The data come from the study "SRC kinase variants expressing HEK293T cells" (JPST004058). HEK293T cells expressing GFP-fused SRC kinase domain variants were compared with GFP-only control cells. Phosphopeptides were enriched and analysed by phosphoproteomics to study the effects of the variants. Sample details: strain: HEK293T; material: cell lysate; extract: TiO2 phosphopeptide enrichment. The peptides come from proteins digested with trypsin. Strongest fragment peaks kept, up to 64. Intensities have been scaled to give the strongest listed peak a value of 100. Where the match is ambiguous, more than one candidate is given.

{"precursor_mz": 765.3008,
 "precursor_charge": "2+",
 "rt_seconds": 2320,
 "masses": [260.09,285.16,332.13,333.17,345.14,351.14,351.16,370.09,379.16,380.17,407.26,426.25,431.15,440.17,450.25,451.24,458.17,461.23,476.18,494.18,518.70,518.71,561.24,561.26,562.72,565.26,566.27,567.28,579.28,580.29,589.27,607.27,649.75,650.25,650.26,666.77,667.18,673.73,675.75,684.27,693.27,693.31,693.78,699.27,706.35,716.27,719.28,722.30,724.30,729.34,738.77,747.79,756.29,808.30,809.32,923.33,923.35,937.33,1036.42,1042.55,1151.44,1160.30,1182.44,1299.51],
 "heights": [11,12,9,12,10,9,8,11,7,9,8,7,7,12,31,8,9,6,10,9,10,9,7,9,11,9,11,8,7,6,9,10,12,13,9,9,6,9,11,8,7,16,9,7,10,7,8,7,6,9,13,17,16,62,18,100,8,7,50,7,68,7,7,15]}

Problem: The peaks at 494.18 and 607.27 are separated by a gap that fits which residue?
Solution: The gap amounts to 113.09; the matching residue is leucine or isoleucine (L/I) at residue mass 113.08.

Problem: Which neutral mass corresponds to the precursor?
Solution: From (m/z − 1.00728) × 2 we get 1528.587 Da.

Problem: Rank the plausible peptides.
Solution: GSSFDLDY(ph)DFQR
Confidence: 99%
Alternatives: n/a

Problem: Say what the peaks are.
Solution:
- 285.16: y2-H2O
- 379.16: b4
- 450.25: y3
- 476.18: b5-H2O
- 494.18: b5
- 518.71: y7^2
- 565.26: y4
- 579.28: a6
- 589.27: b6-H2O
- 607.27: b6
- 649.75: y9^2
- 650.25: y9^2 M+1
- 684.27: y10-H2O^2
- 693.27: y10^2
- 693.78: y10^2 M+1
- 722.30: b7
- 756.29: prec-H2O^2
- 808.30: y5
- 923.33: y6
- 1036.42: y7
- 1151.44: y8

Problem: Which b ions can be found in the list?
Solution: b4, b5, b6 and b7.